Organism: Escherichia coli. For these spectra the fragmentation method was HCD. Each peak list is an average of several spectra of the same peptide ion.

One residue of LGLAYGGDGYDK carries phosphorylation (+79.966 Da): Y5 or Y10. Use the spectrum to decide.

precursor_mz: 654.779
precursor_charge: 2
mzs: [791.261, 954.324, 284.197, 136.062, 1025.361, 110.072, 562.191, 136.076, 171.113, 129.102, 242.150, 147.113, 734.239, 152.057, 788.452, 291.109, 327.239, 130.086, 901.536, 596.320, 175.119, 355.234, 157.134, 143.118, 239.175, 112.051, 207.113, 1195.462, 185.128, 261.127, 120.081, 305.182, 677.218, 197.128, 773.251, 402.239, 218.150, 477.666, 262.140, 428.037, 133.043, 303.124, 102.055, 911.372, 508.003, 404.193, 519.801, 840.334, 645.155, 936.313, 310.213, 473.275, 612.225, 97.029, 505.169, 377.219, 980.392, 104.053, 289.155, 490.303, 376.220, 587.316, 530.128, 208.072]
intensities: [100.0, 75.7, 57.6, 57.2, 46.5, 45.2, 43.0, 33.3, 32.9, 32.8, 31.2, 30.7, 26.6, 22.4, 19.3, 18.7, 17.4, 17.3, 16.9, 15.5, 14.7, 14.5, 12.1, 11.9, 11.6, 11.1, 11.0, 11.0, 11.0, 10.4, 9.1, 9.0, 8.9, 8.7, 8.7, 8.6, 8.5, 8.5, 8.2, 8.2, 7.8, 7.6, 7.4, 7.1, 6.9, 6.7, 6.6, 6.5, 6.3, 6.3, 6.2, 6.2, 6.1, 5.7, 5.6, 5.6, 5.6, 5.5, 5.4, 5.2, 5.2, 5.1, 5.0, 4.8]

Assigned site Y10: LGLAYGGDGY(ph)DK. It is Y10, and not Y5, that fits y4 at 562.191, y6 at 734.239 and y7 at 791.261.

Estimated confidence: firm, 99%
Fragment annotation:
ion	m/z
y1-H2O	129.102
y1-NH3	130.086
immonium Y	136.076
a2	143.118
y1	147.113
internal LA-CO	157.134
b2	171.113
internal LA	185.128
internal GLA	242.150
y2	262.140
b3	284.197
a4	327.239
b4	355.234
y8++	477.666
y3	505.169
y4	562.191
y5	677.218
y6	734.239
y7-H2O	773.251
y7	791.261
y8-H2O	936.313
y8	954.324
y9	1025.361
y11	1195.462